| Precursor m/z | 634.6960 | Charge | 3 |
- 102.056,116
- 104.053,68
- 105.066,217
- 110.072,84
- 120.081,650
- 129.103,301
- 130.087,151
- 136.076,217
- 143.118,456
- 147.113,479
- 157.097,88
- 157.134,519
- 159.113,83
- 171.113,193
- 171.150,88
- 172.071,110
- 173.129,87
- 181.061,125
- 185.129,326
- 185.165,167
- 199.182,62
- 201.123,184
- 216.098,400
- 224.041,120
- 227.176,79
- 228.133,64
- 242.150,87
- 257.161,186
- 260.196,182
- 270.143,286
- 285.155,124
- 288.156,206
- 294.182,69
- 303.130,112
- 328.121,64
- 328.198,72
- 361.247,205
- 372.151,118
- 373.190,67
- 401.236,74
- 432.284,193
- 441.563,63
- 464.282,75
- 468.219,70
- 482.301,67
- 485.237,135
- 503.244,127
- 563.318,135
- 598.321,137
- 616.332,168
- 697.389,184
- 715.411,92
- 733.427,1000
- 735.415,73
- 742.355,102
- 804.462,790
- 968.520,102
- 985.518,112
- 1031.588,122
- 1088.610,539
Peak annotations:
147.113: y1 +K
260.196: y2 +I
361.247: y3 +T
432.284: y4 +A
563.318: y5 +M
733.427: y7 +GL
804.462: y8 +A
1031.588: y11 +GGL
1088.610: y12 +G
216.098: b2 +SQ
303.130: b3 +S
503.244: b5 +SI
616.332: b6 +I
715.411: b7 +V
985.518: b11
129.103: y1-H2O
130.087: y1-NH3
372.151: b4-H2O
485.237: b5-H2O
598.321: b6-H2O
697.389: b7-H2O
968.520: b11-NH3
143.118: int. GL-CO
157.097: int. VG
157.134: int. LA-CO
171.113: int. GL
172.071: int. GGG
173.129: int. SI-CO
185.129: int. LA
199.182: int. II-CO
201.123: int. SI
227.176: int. II
228.133: int. GGL
242.150: int. GLA
270.143: int. SSI-H2O
285.155: int. GGGL
288.156: int. SSI
373.190: int. AGLM
401.236: int. SSII
104.053: imm(M)
ID: SQSSIIVVGGGLAGLMATIK
Est. probability: 99%
PTMs: none | Calculated monoisotopic mass: 1901.0656 Da | Mass error: +0.3 ppm | Explained intensity: 77% | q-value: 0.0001 | Protein: Succinate dehydrogenase flavoprotein subunit (sdhA, P08065) | Neutral mass: 1901.066 Da | Order taken from the database: S1-Q2, S4-I5, G14-L15

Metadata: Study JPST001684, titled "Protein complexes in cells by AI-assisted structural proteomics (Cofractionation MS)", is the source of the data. Sample: Bacillus subtilis subsp. subtilis str. 168. The sample: strain: 168. Proteins were cut into peptides with trypsin. Note that the instrument was Q Exactive.